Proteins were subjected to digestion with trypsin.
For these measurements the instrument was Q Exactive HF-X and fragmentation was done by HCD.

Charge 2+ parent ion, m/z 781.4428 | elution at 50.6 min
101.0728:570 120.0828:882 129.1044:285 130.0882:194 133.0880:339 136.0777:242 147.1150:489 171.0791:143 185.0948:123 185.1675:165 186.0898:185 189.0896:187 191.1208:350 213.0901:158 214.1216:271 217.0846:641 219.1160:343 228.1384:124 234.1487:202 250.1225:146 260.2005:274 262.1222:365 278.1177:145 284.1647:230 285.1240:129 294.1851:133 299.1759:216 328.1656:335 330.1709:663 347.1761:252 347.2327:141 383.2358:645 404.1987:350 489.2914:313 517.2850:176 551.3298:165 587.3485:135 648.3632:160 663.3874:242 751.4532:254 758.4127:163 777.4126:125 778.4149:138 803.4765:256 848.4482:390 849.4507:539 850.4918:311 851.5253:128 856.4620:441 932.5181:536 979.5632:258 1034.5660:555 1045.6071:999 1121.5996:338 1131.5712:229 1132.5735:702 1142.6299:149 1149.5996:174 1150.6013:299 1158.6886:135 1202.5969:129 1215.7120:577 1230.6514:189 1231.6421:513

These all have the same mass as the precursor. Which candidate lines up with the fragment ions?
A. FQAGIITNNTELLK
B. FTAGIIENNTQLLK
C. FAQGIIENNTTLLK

Answer C: FAQGIIENNTTLLK. Count of matched b and y ions: 9 for A, 2 for B and 11 for C.

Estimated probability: 99%
Peak labels: 101.0728 Imm-Q, 120.0828 Imm-F, 129.1044 y1-H2O, 130.0882 y1-NH3, 147.1150 y1, 191.1208 a2, 219.1160 b2, 260.2005 y2, 299.1759 int(QGI), 347.1761 b3, 404.1987 b4, 489.2914 a5, 517.2850 b5, 663.3874 y12-H2O(2+), 803.4765 y7, 932.5181 y8, 1045.6071 y9, 1158.6886 y10, 1215.7120 y11